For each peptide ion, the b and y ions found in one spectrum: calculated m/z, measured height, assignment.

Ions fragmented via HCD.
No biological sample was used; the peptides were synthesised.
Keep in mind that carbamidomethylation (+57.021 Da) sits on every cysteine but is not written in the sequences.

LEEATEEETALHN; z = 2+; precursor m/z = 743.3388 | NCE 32
> 243.13 100 b2
> 270.12 61 y2
> 372.18 39 b3
> 133.06 37 y1
> 555.29 34 y5
> 1043.46 28 y9
> 813.37 26 y7
> 1243.54 24 y11
> 383.20 21 y3
> 942.42 19 y8
> 684.33 17 y6
> 1114.50 17 y10
> 454.24 15 y4

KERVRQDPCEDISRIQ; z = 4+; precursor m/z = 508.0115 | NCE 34
> 503.29 100 y4
> 456.75 96 b7²⁺
> 707.33 66 b11²⁺
> 616.38 29 y5
> 731.40 18 y6
> 585.30 17 b9²⁺
> 505.28 14 b8²⁺
> 649.82 13 b10²⁺
> 471.89 10 b11³⁺
> 416.26 9 y3
> 147.08 7 y1
> 304.84 6 b7³⁺
> 590.63 6 b14³⁺
> 860.45 5 y7
> 260.16 4 y2
> 390.53 4 b9³⁺
> 337.19 3 b8³⁺
> 399.24 3 b6²⁺
> 433.55 3 b10³⁺
> 559.27 3 y9²⁺
> 591.30 3 y14³⁺
> 912.50 3 b7
> 308.69 2 y5²⁺
> 335.21 1 b5²⁺
> 628.32 1 b15³⁺

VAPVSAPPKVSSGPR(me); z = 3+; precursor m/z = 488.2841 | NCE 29
> 469.77 100 y9²⁺
> 548.81 74 y11²⁺
> 646.87 53 y13²⁺
> 598.34 38 y12²⁺
> 517.27 24 y5
> 938.54 20 y9
> 616.34 16 y6
> 171.11 13 b2
> 841.49 11 y8
> 505.29 10 y10²⁺
> 421.25 6 y8²⁺
> 430.24 6 y4
> 682.39 6 y14²⁺
> 1096.61 4 y11
> 744.44 3 y7
> 268.17 2 b3
> 343.21 2 y3
> 637.86 1 b14²⁺
> 1009.58 1 y10

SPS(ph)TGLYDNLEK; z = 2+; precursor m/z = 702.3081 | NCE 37
> 781.37 100 y6
> 185.09 78 b2
> 503.28 61 y4
> 618.31 60 y5
> 147.11 55 y1
> 951.48 54 y8
> 276.16 46 y2
> 894.46 44 y7
> 389.24 28 y3
> 1052.53 25 y9
> 352.09 6 b3
> 510.16 5 b5
> 623.24 5 b6
> 901.33 4 b8
> 1219.52 3 y10
> 391.19 2 y6²⁺

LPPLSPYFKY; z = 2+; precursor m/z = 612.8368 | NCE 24
> 556.29 100 y9²⁺
> 1014.53 52 y8
> 211.14 38 b2
> 507.77 15 y8²⁺
> 717.36 4 y5
> 804.39 4 y6
> 182.08 3 y1
> 310.18 3 y2
> 915.50 3 b8
> 308.20 2 b3
> 421.28 2 b4
> 1111.58 2 y9
> 917.48 1 y7

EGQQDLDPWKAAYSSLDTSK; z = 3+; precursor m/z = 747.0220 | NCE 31
> 727.37 100 y13²⁺
> 900.43 85 y8
> 1042.51 75 y10
> 737.37 70 y7
> 898.94 52 y16²⁺
> 971.47 52 y9
> 335.19 32 y3
> 784.88 27 y14²⁺
> 650.34 25 y6
> 962.97 25 y17²⁺
> 585.80 22 y11²⁺
> 1170.60 22 y11
> 450.22 21 y4
> 841.43 19 y15²⁺
> 234.14 16 y2
> 147.11 13 y1
> 563.30 12 y5
> 315.13 11 b3
> 678.84 9 y12²⁺
> 450.72 5 y8²⁺
> 187.07 3 b2
> 443.19 3 b4
> 1453.73 3 y13
> 558.22 2 b5
> 634.80 2 b11²⁺
> 786.33 2 b7
> 1055.51 2 y19²⁺
> 1356.68 2 y12

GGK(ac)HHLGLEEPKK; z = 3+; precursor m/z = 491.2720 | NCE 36
> 372.26 100 y3
> 147.11 73 y1
> 559.27 73 b5
> 365.19 60 b7²⁺
> 486.26 59 b9²⁺
> 800.45 56 y7
> 672.36 46 b6
> 729.38 43 b7
> 421.74 37 b8²⁺
> 550.78 31 b10²⁺
> 422.21 29 b4
> 285.16 24 b3
> 971.51 23 b9
> 1100.55 23 b10
> 275.21 22 y2
> 280.14 22 b5²⁺
> 842.46 22 b8
> 594.33 21 y10²⁺
> 630.35 21 y5
> 336.68 18 b6²⁺
> 913.54 17 y8
> 743.43 13 y6
> 501.30 12 y4
> 251.16 11 y4²⁺
> 525.80 11 y9²⁺
> 115.05 10 b2
> 1050.59 8 y9
> 599.30 5 b11²⁺

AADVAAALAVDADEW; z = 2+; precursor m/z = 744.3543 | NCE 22
> 205.10 100 y1
> 683.37 36 b8
> 754.41 35 b9
> 570.29 33 b7
> 805.34 33 y7
> 499.25 24 b6
> 1283.61 23 b14
> 853.48 21 b10
> 734.30 20 y6
> 635.23 15 y5
> 918.42 15 y8
> 428.21 13 b5
> 334.14 12 y2
> 989.46 11 y9
> 357.18 8 b4
> 449.17 7 y3
> 1039.54 7 b12
> 1154.57 7 b13
> 968.50 5 b11
> 1131.53 5 y11
> 258.11 4 b3
> 1060.49 4 y10

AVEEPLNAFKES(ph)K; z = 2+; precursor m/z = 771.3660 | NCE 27
> 1113.53 100 y9
> 171.11 53 b2
> 300.16 46 b3
> 429.20 44 b4
> 557.27 30 y9²⁺
> 686.31 25 y11²⁺
> 718.32 17 y5
> 147.11 11 y1
> 789.35 11 y6
> 824.41 11 b8
> 903.40 11 y7
> 1371.62 11 y11
> 571.25 10 y4
> 621.79 9 y10²⁺
> 1242.58 7 y10
> 314.11 6 y2
> 639.33 6 b6